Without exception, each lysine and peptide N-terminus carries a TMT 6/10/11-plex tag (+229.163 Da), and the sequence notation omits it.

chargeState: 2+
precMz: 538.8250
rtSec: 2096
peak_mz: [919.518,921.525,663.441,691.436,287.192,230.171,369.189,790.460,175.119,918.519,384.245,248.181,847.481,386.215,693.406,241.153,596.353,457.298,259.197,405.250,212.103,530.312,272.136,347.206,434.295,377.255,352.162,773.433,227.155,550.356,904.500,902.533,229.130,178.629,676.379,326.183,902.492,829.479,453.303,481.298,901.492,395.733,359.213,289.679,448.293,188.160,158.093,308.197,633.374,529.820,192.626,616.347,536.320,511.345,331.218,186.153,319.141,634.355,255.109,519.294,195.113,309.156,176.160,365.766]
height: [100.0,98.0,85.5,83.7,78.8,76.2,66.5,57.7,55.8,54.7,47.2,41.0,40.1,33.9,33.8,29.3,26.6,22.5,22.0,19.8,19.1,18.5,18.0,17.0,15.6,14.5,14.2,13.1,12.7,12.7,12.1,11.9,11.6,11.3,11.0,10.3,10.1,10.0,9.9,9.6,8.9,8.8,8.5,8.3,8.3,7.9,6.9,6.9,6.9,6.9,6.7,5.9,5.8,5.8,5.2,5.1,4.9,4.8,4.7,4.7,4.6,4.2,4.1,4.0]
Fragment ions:
mz,ion
158.093,y1-NH3
175.119,y1
195.113,int. PP
212.103,int. PN
230.171,cleaved tag
259.197,a1
272.136,y2-NH3
287.192,b1
308.197,int. PPI
347.206,y6 2+
369.189,y3-NH3
384.245,b2
386.215,y3
395.733,y7 2+
405.250,int. PPPI
453.303,a3
481.298,b3
519.294,int. PPIPN
529.820,precursor-H2O 2+
530.312,precursor-NH3 2+
596.353,y5
616.347,int. PPPIPN
663.441,a5
676.379,y6-NH3
691.436,b5
693.406,y6
773.433,y7-NH3
790.460,y7
902.533,b7
Peptide: GPPPIPNR
Chance of being right: 98%
Molecular formula: C46[13C]4H82N13[15N]O12; Calculated mass: 1075.6341 Da; Share of listed intensity explained: 58%; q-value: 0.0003; From protein: phosphoinositide 5-phosphatase (Synj, Q5U0V7); Position in protein: 1197-1204; Neutral mass: 1075.635 Da

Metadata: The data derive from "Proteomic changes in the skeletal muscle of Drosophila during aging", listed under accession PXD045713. Organism: Drosophila melanogaster. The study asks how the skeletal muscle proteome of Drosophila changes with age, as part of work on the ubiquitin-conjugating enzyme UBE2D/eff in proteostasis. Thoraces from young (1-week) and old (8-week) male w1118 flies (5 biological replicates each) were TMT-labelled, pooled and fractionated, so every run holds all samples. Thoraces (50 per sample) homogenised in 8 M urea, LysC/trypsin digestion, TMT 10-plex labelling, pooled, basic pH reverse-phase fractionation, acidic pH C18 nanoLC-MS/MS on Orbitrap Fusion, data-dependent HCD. The sample: run type: fraction series; strain: w1118; material: thorax (skeletal muscle), male; mixed conditions: age 1 week and 8 weeks; fraction: 15. The proteins were cleaved with trypsin. Instrument and fragmentation method: Orbitrap Fusion, HCD.